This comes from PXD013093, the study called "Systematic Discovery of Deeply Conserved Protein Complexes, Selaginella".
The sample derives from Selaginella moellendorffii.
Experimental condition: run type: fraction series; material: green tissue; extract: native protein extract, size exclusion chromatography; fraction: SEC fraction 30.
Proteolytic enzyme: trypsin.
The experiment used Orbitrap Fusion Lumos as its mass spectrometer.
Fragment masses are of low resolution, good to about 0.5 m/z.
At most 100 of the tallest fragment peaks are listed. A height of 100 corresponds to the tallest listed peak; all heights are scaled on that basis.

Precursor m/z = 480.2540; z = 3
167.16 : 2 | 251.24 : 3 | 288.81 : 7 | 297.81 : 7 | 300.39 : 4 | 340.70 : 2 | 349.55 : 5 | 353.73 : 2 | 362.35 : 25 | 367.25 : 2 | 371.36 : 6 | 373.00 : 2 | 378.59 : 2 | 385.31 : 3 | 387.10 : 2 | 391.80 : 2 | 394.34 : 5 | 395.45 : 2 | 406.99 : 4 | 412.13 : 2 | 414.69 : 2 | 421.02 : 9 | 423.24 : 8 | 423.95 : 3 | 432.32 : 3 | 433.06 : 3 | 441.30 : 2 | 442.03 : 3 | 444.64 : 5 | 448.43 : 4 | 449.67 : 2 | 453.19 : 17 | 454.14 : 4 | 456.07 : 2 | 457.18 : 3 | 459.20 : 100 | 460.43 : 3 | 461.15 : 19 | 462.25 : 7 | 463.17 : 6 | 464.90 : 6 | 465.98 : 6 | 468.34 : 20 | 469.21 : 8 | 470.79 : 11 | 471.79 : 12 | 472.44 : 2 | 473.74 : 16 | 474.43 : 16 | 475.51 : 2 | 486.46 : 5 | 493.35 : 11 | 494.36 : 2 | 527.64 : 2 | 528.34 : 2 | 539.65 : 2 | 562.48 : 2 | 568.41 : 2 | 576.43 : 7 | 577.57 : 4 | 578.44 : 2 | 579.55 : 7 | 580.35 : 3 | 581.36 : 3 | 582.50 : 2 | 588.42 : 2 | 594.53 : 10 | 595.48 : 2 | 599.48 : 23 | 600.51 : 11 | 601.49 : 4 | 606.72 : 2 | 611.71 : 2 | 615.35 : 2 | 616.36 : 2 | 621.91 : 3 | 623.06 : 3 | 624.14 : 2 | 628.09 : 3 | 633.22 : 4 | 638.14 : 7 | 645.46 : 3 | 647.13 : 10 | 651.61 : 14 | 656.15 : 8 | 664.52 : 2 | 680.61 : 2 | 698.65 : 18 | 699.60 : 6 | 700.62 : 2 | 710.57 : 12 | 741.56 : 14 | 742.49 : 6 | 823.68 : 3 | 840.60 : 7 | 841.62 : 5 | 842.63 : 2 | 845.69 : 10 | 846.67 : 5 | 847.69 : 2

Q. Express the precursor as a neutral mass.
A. Neutral mass = 3 × (m/z − 1.00728) = 1437.740 Da.

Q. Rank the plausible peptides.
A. HGAQVTM(+15.99)VLTTHK, 99%

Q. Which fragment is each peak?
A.
- b6++, 297.81
- b7-H2O++, 362.35
- b7++, 371.36
- b4+, 394.34
- b4+ 13C, 395.45
- b8++, 421.02
- y4+, 486.46
- b5+, 493.35
- b5+ 13C, 494.36
- b6+, 594.53
- b6+ 13C, 595.48
- y5+, 599.48
- y5+ 13C, 600.51
- b12++, 647.13
- y12++, 651.61
- y6+, 698.65
- y6+ 13C, 699.60
- b7+, 741.56
- b7+ 13C, 742.49
- b8+, 840.60
- b8+ 13C, 841.62
- y7+, 845.69
- y7+ 13C, 846.67